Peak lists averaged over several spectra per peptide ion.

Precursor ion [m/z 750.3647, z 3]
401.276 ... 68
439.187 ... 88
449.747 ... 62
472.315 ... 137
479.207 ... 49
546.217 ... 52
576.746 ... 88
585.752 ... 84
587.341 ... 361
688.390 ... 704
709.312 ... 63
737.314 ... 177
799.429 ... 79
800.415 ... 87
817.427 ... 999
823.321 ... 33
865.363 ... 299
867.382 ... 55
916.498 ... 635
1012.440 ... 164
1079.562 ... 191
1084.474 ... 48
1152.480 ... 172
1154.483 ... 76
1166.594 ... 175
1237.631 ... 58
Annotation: 401.276 y3, 449.747 y8-H2O++, 472.315 y4, 479.207 internal-SYVE, 587.341 y5, 688.390 y6, 709.312 a6, 737.314 b6, 799.429 y7-H2O, 800.415 y7-NH3, 817.427 y7, 865.363 b7, 916.498 y8, 1012.440 b8, 1079.562 y9, 1152.480 b10-H2O, 1166.594 y10, 1237.631 y11
Top candidate: LFDTMEQFASYVETDALLR (prob. 99%)
Formula: C101H153N23O33S | Matched intensity: 90% | Bonds covered: 11 of 18

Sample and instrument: The sample under study is from Zea mays. Precursors were fragmented using CID.